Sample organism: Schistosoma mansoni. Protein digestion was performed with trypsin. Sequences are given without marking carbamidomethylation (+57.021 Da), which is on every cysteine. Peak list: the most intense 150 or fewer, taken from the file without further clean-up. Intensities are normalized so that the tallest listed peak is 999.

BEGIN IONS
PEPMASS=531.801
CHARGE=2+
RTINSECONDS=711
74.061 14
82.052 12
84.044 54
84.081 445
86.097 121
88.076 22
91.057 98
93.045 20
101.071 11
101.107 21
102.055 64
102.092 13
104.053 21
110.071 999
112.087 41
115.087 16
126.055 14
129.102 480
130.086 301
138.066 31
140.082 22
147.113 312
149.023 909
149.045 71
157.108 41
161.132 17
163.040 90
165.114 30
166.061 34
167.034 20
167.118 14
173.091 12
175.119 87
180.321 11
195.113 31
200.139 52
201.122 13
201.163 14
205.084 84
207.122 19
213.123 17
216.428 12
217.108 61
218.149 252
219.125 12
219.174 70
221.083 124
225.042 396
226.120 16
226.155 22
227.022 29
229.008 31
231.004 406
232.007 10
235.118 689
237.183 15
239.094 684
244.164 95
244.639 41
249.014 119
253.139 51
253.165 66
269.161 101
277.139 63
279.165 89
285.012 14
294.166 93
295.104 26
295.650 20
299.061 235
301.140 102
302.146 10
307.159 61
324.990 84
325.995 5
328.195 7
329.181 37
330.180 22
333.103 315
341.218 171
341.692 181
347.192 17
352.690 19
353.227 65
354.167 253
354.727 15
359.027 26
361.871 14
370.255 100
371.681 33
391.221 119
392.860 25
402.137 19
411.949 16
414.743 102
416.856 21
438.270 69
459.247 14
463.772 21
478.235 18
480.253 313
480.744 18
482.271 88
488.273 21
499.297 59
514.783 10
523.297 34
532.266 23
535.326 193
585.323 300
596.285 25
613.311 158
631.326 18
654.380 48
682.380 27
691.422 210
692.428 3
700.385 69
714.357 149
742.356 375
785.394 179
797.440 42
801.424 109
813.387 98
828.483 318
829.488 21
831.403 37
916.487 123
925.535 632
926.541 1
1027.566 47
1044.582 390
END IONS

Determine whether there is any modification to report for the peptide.
No.

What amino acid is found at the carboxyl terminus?
Lysine (K).

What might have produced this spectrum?
HPHRPPPPK
Chance of being right: 99%

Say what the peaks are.
immonium K-NH3 = 84.081, immonium K = 101.107, immonium H = 110.071, immonium R-NH3 = 112.087, y1-H2O = 129.102, y1-NH3 = 130.086, y1 = 147.113, a2 = 207.122, b2-H2O = 217.108, y2-H2O = 226.155, b2 = 235.118, y2 = 244.164, y3 = 341.218, b6-H2O++ = 352.690, b3-H2O = 354.167, internal PHR = 391.221, y7++ = 414.743, y4 = 438.270, internal PHRP = 488.273, y5 = 535.326, internal PHRPP = 585.323, internal PHRPPP = 682.380, y6 = 691.422, y6 M+1 = 692.428, b7-H2O = 801.424, y7 = 828.483, y7 M+1 = 829.488, b8 = 916.487, y8 = 925.535, y8 M+1 = 926.541

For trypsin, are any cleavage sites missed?
None were missed.

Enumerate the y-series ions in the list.
y1, y2, y3, y4, y5, y6, y7 and y8.